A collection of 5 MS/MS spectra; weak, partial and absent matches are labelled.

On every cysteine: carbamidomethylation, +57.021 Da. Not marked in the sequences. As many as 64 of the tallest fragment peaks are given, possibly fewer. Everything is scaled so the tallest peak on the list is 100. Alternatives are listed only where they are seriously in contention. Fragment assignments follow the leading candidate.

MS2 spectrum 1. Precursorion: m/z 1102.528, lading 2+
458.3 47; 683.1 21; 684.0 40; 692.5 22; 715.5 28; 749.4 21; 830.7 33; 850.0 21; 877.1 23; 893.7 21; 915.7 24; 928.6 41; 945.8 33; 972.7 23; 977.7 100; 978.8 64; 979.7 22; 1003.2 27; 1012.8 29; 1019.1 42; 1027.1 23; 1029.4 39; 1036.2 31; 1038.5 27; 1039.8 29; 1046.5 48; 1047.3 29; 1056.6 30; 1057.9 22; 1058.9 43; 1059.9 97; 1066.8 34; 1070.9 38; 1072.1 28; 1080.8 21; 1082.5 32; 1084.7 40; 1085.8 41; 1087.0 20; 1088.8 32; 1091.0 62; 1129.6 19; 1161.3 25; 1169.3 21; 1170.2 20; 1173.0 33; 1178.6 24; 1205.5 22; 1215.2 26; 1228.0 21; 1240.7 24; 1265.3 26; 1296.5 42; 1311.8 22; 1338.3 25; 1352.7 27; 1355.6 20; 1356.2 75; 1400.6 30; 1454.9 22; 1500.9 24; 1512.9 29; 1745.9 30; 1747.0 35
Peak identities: none
Best match: unidentified
Measured neutral mass: 2203.041 Da

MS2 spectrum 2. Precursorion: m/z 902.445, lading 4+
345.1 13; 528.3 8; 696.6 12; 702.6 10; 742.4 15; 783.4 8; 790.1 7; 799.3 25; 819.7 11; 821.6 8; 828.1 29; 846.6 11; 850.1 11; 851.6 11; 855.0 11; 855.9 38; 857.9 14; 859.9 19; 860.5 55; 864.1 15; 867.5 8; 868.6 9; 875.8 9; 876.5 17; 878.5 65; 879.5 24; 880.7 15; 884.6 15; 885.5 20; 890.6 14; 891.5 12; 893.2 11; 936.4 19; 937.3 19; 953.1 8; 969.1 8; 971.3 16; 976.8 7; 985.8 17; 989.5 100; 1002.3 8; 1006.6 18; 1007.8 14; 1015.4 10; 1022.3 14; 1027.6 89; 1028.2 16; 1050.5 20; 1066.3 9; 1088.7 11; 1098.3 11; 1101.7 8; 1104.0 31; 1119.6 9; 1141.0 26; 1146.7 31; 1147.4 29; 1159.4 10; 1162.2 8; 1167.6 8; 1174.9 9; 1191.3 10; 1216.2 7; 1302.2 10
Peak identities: none
Best match: not identified
Measured neutral mass: 3605.751 Da

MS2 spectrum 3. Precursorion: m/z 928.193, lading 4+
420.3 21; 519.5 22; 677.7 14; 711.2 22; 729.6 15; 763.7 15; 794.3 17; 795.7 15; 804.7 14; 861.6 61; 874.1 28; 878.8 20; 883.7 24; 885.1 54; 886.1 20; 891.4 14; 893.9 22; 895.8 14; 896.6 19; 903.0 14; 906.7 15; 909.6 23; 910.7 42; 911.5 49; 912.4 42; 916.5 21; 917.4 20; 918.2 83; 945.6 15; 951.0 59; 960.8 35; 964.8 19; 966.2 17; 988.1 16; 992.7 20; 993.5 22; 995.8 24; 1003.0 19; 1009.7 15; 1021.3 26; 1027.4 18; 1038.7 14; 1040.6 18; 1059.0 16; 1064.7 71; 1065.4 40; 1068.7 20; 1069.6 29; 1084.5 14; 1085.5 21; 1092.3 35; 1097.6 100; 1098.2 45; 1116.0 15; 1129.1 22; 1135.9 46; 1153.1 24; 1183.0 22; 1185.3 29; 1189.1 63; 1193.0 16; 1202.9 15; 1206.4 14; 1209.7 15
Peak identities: none
Best match: no peptide assigned
Measured neutral mass: 3708.743 Da

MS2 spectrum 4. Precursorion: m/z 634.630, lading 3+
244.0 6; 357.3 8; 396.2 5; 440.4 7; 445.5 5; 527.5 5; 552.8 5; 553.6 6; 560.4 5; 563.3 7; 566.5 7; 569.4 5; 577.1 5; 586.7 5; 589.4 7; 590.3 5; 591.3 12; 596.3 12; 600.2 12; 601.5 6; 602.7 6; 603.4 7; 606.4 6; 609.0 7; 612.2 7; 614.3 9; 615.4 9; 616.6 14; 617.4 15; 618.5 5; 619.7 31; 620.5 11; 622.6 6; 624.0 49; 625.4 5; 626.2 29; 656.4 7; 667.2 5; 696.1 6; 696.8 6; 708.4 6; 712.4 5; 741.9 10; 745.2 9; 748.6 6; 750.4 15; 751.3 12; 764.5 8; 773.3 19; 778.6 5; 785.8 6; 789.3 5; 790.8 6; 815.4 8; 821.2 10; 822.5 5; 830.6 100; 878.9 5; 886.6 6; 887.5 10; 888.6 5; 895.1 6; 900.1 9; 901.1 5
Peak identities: none
Best match: no reliable match
Measured neutral mass: 1900.868 Da

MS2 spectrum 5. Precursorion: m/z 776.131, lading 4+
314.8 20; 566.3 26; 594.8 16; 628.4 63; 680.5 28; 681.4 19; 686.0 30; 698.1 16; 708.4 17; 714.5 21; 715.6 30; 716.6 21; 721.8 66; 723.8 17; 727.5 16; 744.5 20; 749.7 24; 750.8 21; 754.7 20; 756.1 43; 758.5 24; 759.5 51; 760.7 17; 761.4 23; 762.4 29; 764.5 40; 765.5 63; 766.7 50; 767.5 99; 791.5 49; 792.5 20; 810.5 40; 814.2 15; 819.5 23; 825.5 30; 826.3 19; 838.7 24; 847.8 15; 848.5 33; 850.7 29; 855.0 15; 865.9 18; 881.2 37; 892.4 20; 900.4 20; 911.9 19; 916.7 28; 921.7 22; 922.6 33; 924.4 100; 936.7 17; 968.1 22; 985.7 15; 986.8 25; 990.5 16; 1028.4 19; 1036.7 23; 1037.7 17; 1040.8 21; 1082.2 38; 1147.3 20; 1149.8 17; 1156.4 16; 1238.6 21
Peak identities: none
Best match: not identified
Measured neutral mass: 3100.495 Da

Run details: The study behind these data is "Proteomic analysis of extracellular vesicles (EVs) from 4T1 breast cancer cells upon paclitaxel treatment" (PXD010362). The sample material stems from Mus musculus. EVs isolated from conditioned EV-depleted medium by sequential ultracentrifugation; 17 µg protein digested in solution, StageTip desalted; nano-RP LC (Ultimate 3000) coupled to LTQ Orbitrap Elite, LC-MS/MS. Instrument used: LTQ Orbitrap Elite. Fragment masses are of low resolution, good to about 0.5 m/z.